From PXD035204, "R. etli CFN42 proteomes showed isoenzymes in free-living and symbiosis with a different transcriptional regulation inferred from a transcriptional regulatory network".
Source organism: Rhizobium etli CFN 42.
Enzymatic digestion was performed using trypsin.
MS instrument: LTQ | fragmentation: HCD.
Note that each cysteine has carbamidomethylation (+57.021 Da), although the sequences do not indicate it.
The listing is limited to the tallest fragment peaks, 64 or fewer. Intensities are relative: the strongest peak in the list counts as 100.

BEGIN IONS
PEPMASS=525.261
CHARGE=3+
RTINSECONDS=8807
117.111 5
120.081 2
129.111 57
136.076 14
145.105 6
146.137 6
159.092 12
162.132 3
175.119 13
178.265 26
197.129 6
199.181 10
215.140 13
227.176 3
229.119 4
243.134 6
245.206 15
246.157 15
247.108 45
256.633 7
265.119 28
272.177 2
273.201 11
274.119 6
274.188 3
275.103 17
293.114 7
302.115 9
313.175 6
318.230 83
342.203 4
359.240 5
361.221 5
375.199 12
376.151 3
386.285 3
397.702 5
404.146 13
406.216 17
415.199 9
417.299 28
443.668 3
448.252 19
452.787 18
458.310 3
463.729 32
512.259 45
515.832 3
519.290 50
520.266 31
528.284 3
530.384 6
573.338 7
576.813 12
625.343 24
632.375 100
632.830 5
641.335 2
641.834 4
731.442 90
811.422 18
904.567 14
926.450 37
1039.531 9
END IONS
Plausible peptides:
1) EYEIIDWIHEAR | 99%
Bond coverage: 10 of 11 | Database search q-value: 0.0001 | Organism: Rhizobium etli | Stretches of unproven order: E1-Y2
Annotation: y(4) at 512.259 | y(7) at 926.450 | y(7)^2 at 463.729 | y(8)^2 at 520.266 | a(2) at 265.119 | y(5) at 625.343 | y(6) at 811.422 | y(6)^2 at 406.216 | b(2)-18 at 275.103 | y(2) at 246.157 | Y immonium at 136.076 | b(3)-18 at 404.146 | y(1) at 175.119 | y(9)^2 at 576.813 | W immonium at 159.092 | y(3) at 375.199 | y(8) at 1039.531 | int(IDW) at 415.199 | y(4)^2 at 256.633 | b(2) at 293.114 | y(5)^2 at 313.175 | y(6)-17^2 at 397.702 | int(IID) at 342.203 | int(IIDW) at 528.284 | y(10)^2 at 641.335